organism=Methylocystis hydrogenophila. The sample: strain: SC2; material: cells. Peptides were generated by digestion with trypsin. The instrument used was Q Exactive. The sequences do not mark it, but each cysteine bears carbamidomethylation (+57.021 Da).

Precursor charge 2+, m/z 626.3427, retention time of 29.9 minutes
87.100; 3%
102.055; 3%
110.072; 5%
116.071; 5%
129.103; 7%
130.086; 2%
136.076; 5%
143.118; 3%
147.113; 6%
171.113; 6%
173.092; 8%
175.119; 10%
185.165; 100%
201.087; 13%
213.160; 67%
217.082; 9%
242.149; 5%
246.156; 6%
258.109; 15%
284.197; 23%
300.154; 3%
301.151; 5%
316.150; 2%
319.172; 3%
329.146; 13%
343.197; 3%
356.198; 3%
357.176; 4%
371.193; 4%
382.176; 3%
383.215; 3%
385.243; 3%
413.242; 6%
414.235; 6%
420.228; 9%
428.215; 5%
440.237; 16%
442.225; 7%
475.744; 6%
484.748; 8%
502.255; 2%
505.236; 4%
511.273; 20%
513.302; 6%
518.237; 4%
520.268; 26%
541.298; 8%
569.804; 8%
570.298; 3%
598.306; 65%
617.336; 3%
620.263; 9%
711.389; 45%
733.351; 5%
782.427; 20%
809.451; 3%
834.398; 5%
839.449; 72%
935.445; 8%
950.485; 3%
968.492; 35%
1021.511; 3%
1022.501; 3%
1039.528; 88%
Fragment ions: no ion series assigned
Best hit: no confident match